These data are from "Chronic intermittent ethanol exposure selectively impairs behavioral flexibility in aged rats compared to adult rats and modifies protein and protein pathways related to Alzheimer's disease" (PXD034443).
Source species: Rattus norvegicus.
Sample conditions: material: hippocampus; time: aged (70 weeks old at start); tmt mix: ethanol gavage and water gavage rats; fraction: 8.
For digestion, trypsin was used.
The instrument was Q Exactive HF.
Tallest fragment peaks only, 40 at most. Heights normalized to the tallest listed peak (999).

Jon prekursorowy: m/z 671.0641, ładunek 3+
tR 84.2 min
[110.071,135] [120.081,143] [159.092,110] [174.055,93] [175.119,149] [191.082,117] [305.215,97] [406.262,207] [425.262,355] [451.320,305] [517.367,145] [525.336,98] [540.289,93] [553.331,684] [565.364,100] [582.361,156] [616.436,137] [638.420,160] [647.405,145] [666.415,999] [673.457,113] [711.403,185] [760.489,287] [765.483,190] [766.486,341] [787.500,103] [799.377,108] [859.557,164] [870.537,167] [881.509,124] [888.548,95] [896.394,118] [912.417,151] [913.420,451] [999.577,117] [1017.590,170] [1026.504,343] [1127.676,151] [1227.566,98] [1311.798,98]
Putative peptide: [TMTpro]-LVVGNTEIGIEMK[TMTpro]
Confidence in the match: almost certain
Runners-up: nothing close
PTMs: a TMTpro tag on the N-terminus and a TMTpro tag on K13
Theoretical neutral mass: 2010.1680 Da
Intensity explained: 24%
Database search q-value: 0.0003
Measured neutral mass: 2010.170 Da
Residues whose order the peaks leave open: L1-V2, G9-I10
Fragment annotation:
[110.071,135][unknown] [120.081,143][unknown] [159.092,110][unknown] [174.055,93][unknown] [175.119,149][unknown] [191.082,117][unknown] [305.215,97][intact tag] [406.262,207][unknown] [425.262,355][unknown] [451.320,305][y(1)] [517.367,145][b(2)] [525.336,98][unknown] [540.289,93][unknown] [553.331,684][unknown] [565.364,100][unknown] [582.361,156][y(2)] [616.436,137][b(3)] [638.420,160][unknown] [647.405,145][unknown] [666.415,999][unknown] [673.457,113][b(4)] [711.403,185][y(3)] [760.489,287][unknown] [765.483,190][unknown] [766.486,341][unknown] [787.500,103][b(5)] [799.377,108][unknown] [859.557,164][unknown] [870.537,167][b(6)-H2O] [881.509,124][y(5)] [888.548,95][b(6)] [896.394,118][unknown] [912.417,151][unknown] [913.420,451][unknown] [999.577,117][b(7)-H2O] [1017.590,170][b(7)] [1026.504,343][unknown] [1127.676,151][unknown] [1227.566,98][unknown] [1311.798,98][unknown]